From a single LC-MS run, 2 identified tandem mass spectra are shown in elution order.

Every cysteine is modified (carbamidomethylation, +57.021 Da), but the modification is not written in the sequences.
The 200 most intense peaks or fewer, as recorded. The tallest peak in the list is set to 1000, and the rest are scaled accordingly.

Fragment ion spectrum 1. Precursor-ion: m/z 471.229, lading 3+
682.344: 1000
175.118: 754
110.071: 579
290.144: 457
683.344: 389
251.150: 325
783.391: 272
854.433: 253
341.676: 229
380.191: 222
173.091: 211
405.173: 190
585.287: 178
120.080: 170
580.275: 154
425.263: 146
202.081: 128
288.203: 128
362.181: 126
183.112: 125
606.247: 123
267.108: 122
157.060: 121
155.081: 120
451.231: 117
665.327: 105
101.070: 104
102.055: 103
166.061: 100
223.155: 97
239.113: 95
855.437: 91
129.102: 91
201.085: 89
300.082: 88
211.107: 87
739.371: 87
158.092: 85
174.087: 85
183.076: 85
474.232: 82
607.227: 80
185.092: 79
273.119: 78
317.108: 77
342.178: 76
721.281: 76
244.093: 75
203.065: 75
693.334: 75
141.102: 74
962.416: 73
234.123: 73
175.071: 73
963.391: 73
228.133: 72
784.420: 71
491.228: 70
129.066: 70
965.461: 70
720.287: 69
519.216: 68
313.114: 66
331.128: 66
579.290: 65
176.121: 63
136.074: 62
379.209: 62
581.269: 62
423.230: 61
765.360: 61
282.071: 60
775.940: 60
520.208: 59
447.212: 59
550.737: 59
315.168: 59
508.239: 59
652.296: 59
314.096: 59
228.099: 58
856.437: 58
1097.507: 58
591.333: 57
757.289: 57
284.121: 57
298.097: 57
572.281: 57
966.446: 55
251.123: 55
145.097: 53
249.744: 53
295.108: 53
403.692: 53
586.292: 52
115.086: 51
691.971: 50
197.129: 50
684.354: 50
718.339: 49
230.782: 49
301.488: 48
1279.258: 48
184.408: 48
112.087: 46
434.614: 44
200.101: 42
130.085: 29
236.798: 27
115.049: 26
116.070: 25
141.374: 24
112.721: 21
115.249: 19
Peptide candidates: {"INSDQATPCHLR": "99%"}
Peak identities:
101.070	immonium Q
110.071	immonium H
112.087	immonium R-NH3
158.092	y1-NH3
175.118	y1
176.121	y1 M+1
211.107	b2-NH3
228.133	b2
288.203	y2
315.168	b3
317.108	internal NSD
341.676	y5^2
342.178	y5^2 M+1
425.263	y3
585.287	y4
586.292	y4 M+1
665.327	y5-NH3
682.344	y5
683.344	y5 M+1
783.391	y6
854.433	y7
855.437	y7 M+1
856.437	y7 M+2
965.461	y8-NH3
1097.507	y9

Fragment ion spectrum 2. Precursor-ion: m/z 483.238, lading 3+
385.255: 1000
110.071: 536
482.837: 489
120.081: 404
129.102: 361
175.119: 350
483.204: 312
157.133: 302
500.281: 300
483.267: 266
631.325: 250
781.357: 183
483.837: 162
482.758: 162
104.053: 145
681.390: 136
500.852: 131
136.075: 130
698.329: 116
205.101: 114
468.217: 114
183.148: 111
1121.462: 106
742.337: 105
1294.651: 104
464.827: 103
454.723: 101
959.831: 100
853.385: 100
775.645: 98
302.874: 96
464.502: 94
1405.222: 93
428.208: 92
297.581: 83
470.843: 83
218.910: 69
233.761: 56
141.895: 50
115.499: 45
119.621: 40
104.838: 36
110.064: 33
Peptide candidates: {"SSGHVTFTMDPIR": "90%"}
Peak identities:
104.053	immonium M
110.071	immonium H
120.081	immonium F
175.119	y1
385.255	y3
468.217	b5
500.281	y4
631.325	y5
698.329	b7-H2O

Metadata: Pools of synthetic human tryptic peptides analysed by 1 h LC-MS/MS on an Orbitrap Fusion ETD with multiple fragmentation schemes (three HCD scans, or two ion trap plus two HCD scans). Experimental condition: run type: standard. Fragmentation by HCD. Material: synthetic peptides.